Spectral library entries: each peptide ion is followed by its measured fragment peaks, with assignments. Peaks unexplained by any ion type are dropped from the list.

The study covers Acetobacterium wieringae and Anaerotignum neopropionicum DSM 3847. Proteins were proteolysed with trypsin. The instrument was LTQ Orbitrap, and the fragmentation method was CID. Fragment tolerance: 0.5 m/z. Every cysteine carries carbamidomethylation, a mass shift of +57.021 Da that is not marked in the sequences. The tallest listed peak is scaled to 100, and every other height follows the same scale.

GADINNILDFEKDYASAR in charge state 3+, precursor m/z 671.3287
  329.11,4 <a4>
  470.22,5 <y8^2>
  543.84,10 <y9^2>
  549.29,4 <y5-H2O>
  567.49,9 <y5>
  568.24,6 <b6-NH3>
  601.41,24 <y10^2>
  628.60,10 <y16^3>
  652.47,8 <y17^3>
  657.94,24 <y11^2>
  681.33,8 <b7-NH3>
  714.49,14 <y12^2 or b13-H2O^2>
  771.64,17 <y13^2>
  804.77,5 <b14^2>
  819.60,7 <y14-H2O^2>
  828.56,100 <y14^2>
  884.89,21 <y15^2>
  942.39,58 <y16^2>
ID confidence: confident